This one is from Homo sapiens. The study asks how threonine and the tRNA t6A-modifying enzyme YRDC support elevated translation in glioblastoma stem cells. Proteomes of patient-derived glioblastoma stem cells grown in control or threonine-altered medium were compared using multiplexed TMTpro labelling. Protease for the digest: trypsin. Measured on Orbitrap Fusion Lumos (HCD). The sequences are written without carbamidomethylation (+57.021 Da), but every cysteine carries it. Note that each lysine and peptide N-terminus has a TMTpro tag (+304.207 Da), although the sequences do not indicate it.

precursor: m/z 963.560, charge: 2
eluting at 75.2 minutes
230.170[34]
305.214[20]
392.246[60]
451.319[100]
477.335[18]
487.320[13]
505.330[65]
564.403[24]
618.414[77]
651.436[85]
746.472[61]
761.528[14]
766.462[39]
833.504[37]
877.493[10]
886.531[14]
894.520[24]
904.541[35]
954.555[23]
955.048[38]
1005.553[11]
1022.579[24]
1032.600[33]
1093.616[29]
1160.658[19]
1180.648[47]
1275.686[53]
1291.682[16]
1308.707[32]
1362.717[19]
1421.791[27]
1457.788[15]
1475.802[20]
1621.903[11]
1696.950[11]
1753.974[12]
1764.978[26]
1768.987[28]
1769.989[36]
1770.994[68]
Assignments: 305.214 cleaved tag | 392.246 b1 | 451.319 y1 | 477.335 a2 | 487.320 b2-H2O | 505.330 b2 | 564.403 y2 | 618.414 b3 | 651.436 y3 | 746.472 b4 | 766.462 y4 | 833.504 b5 | 877.493 y5-NH3 | 886.531 b6-H2O | 894.520 y5 | 904.541 b6 | 954.555 prec-H2O(2+) | 955.048 prec-NH3(2+) | 1005.553 y6-NH3 | 1022.579 y6 | 1032.600 b7 | 1093.616 y7 | 1160.658 b8 | 1180.648 y8 | 1275.686 b9 | 1291.682 y9-NH3 | 1308.707 y9 | 1362.717 b10 | 1421.791 y10 | 1457.788 b11-H2O | 1475.802 b11
Rank 1: SIIQSAQQDSIK, 99%
Formula: C71[13C]14H146N18[15N]4O27
Calculated monoisotopic mass: 1925.1079 Da
Bond coverage: 11 of 11
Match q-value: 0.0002
From protein: Stalled ribosome sensor GCN1 (GCN1, Q92616)
Measured neutral mass: 1925.105 Da